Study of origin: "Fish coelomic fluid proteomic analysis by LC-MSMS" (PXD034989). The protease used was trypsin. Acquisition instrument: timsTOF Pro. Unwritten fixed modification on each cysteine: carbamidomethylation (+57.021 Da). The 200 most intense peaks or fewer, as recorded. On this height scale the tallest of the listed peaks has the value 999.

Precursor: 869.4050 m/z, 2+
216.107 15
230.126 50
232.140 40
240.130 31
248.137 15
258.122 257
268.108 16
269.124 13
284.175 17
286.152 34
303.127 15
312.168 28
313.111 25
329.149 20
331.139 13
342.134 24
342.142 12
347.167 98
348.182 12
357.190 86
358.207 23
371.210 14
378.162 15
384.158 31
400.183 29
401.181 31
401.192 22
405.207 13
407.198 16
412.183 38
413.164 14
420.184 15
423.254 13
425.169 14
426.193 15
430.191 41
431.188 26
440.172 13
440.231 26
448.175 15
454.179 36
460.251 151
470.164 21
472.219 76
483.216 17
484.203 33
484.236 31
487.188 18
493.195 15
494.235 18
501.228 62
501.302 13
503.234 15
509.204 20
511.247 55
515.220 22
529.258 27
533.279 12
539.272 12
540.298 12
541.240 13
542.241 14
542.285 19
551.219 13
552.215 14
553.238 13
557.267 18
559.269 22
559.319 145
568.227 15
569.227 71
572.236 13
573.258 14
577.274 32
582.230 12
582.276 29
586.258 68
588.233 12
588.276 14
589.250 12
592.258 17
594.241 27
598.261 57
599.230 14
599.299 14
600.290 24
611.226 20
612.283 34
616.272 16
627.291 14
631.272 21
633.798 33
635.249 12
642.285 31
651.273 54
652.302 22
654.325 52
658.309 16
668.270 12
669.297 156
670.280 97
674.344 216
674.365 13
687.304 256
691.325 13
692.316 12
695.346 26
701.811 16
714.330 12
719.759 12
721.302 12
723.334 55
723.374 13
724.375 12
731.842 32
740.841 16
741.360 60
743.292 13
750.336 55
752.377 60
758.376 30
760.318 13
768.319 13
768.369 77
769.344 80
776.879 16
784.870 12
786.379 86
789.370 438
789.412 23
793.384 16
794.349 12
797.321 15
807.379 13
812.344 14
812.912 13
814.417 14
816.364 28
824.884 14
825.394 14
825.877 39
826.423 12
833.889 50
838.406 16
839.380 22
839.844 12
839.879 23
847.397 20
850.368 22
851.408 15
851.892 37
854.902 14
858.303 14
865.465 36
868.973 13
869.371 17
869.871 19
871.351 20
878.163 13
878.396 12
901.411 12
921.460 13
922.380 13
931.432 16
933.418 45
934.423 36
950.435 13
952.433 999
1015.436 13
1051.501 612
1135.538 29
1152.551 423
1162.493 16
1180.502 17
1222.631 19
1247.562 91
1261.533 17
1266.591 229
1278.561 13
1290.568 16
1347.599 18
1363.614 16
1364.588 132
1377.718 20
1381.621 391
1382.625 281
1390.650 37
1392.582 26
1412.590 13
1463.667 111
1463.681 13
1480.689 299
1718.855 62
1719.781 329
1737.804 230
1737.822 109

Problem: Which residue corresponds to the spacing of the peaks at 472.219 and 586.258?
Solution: Subtraction gives 114.039, which matches the residue mass of asparagine (N) (114.043).

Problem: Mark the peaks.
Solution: 232.140 -> y2, 347.167 -> y3, 460.251 -> y4, 559.319 -> y5, 674.344 -> y6, 789.370 -> y7, 952.433 -> y8, 1051.501 -> y9, 1152.551 -> y10, 1266.591 -> y11, 633.798 -> y11^2, 1381.621 -> y12, 1480.689 -> y13, 740.841 -> y13^2, 833.889 -> y14^2, 258.122 -> b2, 357.190 -> b3, 472.219 -> b4, 586.258 -> b5, 687.304 -> b6, 786.379 -> b7, 1278.561 -> b11, 542.285 -> y5-17, 1363.614 -> y12-18, 1364.588 -> y12-17, 1463.667 -> y13-17, 731.842 -> y13-18^2, 824.884 -> y14-18^2, 569.227 -> b5-17, 669.297 -> b6-18, 670.280 -> b6-17, 768.369 -> b7-18, 769.344 -> b7-17, 931.432 -> b8-18, 1261.533 -> b11-17, 230.126 -> a2, 758.376 -> a7, 1737.804 -> parent, 286.152 -> internal WV, 378.162 -> internal VYD, 401.181 -> internal WVD, 430.191 -> internal VDNT, 515.220 -> internal WVDN, 1382.625 -> y12+i

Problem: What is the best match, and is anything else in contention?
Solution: AWVDNTVYDDVLDGR 99%

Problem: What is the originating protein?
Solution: Immunoglobulin domain-containing protein (A0A8C1L7U0, Cyprinus carpio), residues 309 to 323; number of other genes with the same peptide: 5.

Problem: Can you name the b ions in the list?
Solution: b2, b3, b4, b5, b6, b7 and b11.

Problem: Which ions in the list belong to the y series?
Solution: y2, y3, y4, y5, y6, y7, y8, y9, y10, y11, y12, y13 and y14.

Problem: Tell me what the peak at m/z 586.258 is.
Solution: m/z 586.258 is assigned as b5, that is, the first 5 residues (AWVDN), charge 1+.